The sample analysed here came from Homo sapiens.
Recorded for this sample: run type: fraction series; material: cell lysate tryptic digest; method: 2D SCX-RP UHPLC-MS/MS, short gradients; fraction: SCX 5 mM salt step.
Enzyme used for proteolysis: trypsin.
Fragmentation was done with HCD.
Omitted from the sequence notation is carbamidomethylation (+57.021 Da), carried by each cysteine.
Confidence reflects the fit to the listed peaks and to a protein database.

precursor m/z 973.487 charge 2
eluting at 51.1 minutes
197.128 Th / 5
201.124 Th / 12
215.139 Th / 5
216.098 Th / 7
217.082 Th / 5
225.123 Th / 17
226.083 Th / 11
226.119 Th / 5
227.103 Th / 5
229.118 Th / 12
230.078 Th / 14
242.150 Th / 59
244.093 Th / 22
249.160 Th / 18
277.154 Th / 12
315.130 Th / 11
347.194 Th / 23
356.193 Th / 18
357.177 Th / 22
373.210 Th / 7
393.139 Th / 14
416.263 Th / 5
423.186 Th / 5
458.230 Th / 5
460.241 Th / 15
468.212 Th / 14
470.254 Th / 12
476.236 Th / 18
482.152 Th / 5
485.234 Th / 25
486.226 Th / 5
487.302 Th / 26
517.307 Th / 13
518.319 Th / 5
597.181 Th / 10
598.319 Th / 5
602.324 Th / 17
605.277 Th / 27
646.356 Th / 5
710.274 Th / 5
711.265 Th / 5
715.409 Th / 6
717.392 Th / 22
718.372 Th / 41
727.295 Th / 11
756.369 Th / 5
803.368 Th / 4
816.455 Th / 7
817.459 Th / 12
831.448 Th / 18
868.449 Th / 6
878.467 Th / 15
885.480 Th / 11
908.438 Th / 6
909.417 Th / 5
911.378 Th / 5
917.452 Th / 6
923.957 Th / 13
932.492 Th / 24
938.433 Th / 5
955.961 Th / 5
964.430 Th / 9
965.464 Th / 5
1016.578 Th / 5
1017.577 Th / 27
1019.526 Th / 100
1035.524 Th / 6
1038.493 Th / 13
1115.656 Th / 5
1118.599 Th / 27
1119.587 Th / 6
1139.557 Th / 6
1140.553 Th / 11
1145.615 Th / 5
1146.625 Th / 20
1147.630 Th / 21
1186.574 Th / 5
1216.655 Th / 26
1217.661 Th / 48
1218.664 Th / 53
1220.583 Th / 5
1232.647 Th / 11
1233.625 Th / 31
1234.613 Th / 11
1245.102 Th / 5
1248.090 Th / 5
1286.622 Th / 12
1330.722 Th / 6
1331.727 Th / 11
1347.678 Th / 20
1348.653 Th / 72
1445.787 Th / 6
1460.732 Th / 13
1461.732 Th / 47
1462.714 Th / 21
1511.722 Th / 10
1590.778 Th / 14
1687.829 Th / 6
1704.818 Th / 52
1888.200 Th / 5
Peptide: LQNELDN[Deamidated]VSTLLEEAEK (confidence 0.99)
Theoretical neutral mass: 1944.9528 Da
Explained intensity: 46%
Backbone bonds with an ion: 12 of 16
From protein: Myosin-10 (MYH10, P35580)
Species: Homo sapiens
Measured neutral mass: 1944.959 Da
Peak identities:
197.128: internal TL-H2O
201.124: internal LD-CO
215.139: internal TL
216.098: internal NE-CO
225.123: b2-NH3
226.083: internal NE-H2O
229.118: internal LD
242.150: b2
244.093: internal NE
347.194: y3
356.193: b3
357.177: internal NEL
458.230: y4-H2O
468.212: b4-NH3
476.236: y4
485.234: b4
598.319: b5
605.277: y5
831.448: y7
908.438: y16-NH3(2+)
932.492: y8
1019.526: y9
1118.599: y10
1233.625: y11
1348.653: y12
1461.732: y13
1590.778: y14
1704.818: y15